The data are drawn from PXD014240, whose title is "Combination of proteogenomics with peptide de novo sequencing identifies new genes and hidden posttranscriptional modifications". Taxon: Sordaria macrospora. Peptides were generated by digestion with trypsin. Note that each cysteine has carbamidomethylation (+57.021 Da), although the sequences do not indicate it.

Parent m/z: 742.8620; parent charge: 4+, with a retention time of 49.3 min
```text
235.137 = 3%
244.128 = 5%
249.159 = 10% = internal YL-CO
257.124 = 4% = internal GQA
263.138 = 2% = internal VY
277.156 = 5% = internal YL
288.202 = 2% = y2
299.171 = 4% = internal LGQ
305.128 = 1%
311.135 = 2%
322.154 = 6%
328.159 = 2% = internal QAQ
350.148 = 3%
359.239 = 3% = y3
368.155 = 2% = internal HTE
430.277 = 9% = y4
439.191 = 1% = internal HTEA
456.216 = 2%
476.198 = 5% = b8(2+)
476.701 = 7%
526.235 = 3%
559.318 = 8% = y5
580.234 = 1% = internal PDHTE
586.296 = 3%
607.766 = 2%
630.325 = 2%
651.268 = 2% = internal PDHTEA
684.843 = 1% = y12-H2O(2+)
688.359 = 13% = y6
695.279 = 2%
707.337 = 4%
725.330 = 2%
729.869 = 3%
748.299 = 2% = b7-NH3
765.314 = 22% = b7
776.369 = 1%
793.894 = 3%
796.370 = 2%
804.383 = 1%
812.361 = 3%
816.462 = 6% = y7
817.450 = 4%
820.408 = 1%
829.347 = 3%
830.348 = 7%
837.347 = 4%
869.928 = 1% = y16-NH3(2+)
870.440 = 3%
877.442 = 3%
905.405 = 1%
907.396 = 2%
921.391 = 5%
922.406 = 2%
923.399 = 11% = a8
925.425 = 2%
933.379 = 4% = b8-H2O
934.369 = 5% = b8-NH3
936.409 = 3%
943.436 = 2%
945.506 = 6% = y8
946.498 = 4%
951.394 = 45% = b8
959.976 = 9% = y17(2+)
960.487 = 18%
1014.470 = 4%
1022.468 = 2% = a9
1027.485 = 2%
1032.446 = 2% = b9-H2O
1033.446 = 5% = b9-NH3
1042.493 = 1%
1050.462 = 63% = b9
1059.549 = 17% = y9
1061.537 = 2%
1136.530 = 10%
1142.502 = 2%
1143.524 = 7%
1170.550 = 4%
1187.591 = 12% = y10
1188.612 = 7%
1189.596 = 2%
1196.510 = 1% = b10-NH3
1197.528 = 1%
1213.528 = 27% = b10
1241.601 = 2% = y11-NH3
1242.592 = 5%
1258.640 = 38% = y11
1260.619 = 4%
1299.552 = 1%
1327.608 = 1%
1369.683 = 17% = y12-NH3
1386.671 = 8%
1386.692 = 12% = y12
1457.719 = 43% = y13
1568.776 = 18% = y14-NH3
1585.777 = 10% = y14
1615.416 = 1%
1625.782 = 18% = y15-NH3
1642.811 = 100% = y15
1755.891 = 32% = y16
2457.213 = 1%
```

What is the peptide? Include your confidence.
{"NPDHTEAWVYLGQAQAQNEKEEAAIR": 0.99}

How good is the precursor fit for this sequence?
Error +2.6 ppm vs. calculated m/z 742.8601.

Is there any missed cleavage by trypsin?
Missed cleavage count: 1; located after K20.

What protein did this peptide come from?
Peroxisomal targeting signal receptor (SMACR_00490, A0A8S8ZX72), residues 343 to 368.

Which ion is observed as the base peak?
m/z: 1642.811 | Ion: y15 | Description: the last 15 residues (GQAQAQNEKEEAAIR), charge 1+